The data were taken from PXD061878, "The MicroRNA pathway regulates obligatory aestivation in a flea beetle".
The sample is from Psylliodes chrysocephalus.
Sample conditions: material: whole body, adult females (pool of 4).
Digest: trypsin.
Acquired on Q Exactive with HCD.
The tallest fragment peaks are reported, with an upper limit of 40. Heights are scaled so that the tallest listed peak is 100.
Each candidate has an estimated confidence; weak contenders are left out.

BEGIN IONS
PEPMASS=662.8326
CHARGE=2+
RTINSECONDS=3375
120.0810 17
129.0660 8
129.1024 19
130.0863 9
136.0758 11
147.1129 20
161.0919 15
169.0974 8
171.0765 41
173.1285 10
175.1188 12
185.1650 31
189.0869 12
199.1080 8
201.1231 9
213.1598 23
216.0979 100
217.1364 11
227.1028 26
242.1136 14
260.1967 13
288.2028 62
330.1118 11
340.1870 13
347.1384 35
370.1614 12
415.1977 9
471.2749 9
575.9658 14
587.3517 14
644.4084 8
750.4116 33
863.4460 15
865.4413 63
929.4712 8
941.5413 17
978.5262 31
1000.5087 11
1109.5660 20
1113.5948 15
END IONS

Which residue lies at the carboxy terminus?
That is arginine (R).

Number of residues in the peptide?
Peptide length = 11 residues.

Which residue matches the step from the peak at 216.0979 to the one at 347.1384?
Subtraction gives 131.0405, which matches the residue mass of methionine (M) (131.0405).

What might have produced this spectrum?
1. TNMIDYAIDIR 99%

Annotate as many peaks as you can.
- y1, 175.1188
- y2, 288.2028
- y5, 587.3517
- y6, 750.4116
- y7, 865.4413
- y8, 978.5262
- y9, 1109.5660
- b2, 216.0979
- b3, 347.1384
- b3-NH3, 330.1118
- imm. Y, 136.0758

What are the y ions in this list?
y1, y2, y5, y6, y7, y8 and y9.

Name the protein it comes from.
Eukaryotic translation initiation factor 3 subunit E (PSYICH_LOCUS14925, A0A9P0D885), residues 48 to 58.

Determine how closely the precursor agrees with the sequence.
The calculated value is m/z 662.8319, and the resulting error is +1.0 ppm.

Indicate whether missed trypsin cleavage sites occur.
It has none.